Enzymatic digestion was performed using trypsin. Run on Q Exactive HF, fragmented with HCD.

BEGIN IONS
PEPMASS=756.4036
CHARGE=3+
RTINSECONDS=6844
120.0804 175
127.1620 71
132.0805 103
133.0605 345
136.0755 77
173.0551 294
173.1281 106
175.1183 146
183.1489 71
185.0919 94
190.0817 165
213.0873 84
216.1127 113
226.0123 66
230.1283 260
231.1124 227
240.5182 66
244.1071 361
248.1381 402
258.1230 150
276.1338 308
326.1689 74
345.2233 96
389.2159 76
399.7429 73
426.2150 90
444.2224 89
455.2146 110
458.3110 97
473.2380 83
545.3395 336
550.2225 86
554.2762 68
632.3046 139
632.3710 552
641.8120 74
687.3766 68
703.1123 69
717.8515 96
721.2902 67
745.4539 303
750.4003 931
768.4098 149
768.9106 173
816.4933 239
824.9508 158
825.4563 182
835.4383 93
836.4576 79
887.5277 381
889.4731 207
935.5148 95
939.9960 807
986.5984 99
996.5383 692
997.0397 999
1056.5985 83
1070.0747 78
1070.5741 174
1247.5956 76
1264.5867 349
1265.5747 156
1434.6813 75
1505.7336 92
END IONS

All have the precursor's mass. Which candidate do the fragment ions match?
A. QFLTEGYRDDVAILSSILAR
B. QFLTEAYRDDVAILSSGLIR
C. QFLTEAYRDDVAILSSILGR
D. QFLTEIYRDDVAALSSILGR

Best fit: D
Compare the matched b and y ions: 8 for A, 12 for B, 13 for C and 17 for D.

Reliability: 99%
Explained peaks: 120.08 imm F, 136.08 imm Y, 175.12 y1, 248.14 a2, 258.12 b2-H2O, 276.13 b2, 345.22 y3, 389.22 b3, 399.74 y8-H2O++, 458.31 y4, 473.24 b4-NH3, 545.34 y5, 550.22 internal-YRDD, 632.30 b10-H2O++, 632.37 y6, 717.85 b12-NH3++, 745.45 y7, 750.40 prec-H2O+++, 768.41 y14++, 768.91 y14++ isotope, 816.49 y8, 824.95 y15++, 825.46 y15++ isotope, 887.53 y9, 889.47 y16++, 940.00 y17++, 986.60 y10, 996.54 y18++, 997.04 y18++ isotope, 1070.07 y19++, 1070.57 y19++ isotope, 1264.59 b10-NH3, 1434.68 b12-NH3, 1505.73 b13-NH3